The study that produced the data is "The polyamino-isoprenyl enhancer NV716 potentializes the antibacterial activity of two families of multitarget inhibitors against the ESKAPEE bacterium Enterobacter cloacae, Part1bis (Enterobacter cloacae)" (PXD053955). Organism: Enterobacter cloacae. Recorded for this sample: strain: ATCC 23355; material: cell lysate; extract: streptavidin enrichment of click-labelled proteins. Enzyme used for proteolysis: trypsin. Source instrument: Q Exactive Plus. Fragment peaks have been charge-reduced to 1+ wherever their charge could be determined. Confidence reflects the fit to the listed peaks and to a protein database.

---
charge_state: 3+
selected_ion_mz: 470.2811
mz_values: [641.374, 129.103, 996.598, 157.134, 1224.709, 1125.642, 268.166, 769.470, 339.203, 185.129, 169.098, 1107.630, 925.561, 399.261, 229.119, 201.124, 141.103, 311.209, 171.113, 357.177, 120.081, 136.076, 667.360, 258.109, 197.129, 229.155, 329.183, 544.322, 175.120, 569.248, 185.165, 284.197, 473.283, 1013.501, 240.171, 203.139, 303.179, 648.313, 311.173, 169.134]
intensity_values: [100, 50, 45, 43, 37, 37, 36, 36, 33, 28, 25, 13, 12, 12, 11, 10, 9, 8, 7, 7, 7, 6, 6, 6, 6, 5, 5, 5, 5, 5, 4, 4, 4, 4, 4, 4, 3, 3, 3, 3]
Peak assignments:
mz,ion
175.120,y1
303.179,y3
473.283,y5
544.322,y6
641.374,y7
769.470,y8
925.561,y10
996.598,y11
1125.642,y12
1224.709,y13
185.129,b2
284.197,b3
1107.630,y12-H2O
157.134,a2
141.103,int. PA-CO
169.098,int. PA
171.113,int. GL
201.124,int. VE-CO
229.119,int. VE
258.109,int. EAG
339.203,int. PAGL
357.177,int. VEAG
Candidate peptides:
- ALVEAGVKPAGLGAR, confident
PTMs: none
Formula: C62H109N19O18
Precursor error: +1.2 ppm
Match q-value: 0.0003
Observed mass: 1407.821 Da
Order not fixed by the main ion series: A1-L2, G6-V7, G11-L12, G13-A14